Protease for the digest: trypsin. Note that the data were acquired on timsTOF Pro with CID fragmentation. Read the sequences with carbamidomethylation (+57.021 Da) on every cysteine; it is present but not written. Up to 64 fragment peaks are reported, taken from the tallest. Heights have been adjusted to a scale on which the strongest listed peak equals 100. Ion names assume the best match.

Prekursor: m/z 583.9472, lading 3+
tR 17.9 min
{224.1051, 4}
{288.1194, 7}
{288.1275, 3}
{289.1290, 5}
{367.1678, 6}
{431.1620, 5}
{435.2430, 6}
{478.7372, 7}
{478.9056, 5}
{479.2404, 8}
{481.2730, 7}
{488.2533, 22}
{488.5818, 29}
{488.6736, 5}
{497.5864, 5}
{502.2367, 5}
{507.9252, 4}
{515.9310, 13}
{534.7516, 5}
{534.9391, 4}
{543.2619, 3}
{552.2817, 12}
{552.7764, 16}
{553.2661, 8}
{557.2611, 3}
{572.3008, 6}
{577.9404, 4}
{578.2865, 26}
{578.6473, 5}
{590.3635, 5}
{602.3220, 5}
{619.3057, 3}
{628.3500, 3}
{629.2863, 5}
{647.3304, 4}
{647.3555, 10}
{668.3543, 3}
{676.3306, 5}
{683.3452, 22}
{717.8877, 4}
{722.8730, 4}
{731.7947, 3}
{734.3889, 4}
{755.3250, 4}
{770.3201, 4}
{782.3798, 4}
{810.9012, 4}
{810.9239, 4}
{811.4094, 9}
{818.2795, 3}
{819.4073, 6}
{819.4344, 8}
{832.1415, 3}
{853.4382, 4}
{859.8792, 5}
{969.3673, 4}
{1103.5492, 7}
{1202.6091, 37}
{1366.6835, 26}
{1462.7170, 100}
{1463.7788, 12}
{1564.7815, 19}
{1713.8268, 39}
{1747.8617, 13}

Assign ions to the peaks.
[(288.12, "b3+"), (367.17, "b4-H2O+"), (478.74, "y8++"), (502.24, "y4-NH3+"), (543.26, "y9-H2O++"), (577.94, "precursor-H2O+++"), (647.36, "y5+"), (683.35, "y11++"), (782.38, "y13++"), (810.90, "y14++"), (819.41, "y7+"), (1103.55, "y9+"), (1202.61, "y10+"), (1462.72, "y12+")]

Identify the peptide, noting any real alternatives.
EGTPYVFHGDKQSER (0.99)

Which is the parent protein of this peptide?
CRM-domain containing factor CFM9, mitochondrial (CFM9, Q9LT57), residues 252 to 266; it is shared, with other genes numbering 4.

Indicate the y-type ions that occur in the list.
y5, y7, y8, y9, y10, y11, y12, y13 and y14.

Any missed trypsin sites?
Missed cleavages: 1; C-terminal to K11.

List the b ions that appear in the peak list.
b3.